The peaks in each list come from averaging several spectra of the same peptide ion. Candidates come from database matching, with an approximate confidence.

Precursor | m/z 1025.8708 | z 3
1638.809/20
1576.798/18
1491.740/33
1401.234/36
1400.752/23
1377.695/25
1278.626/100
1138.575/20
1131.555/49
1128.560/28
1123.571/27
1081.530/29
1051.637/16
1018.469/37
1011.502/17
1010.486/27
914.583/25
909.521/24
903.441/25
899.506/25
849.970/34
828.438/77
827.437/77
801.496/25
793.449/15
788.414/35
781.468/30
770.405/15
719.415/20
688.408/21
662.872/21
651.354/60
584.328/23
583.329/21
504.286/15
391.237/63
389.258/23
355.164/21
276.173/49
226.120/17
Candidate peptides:
  FKLDALLIHSGELFNVFLDDHPYPFK | almost certain, 99%
Protein: Xaa-Pro dipeptidase (pepQ, P21165); Taxon: Escherichia coli; Residues the ladder does not order: F1-K2, A5-L6, S10-E12, P22-Y23, P24-K26
Peak annotations: 276.173 [b2+]; 389.258 [b3+]; 391.237 [y3+]; 504.286 [b4+]; 651.354 [y5+]; 662.872 [b12++]; 688.408 [b6+]; 719.415 [b13++]; 788.414 [y6+]; 801.496 [b7+]; 849.970 [b15++]; 899.506 [b16++]; 903.441 [y7+]; 914.583 [b8+]; 1018.469 [y8+]; 1051.637 [b9+]; 1081.530 [y18++]; 1131.555 [y9+]; 1278.626 [y10+]; 1377.695 [y11+]; 1491.740 [y12+]; 1638.809 [y13+]

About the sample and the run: The sample was taken from Escherichia coli. Fragmentation type: HCD.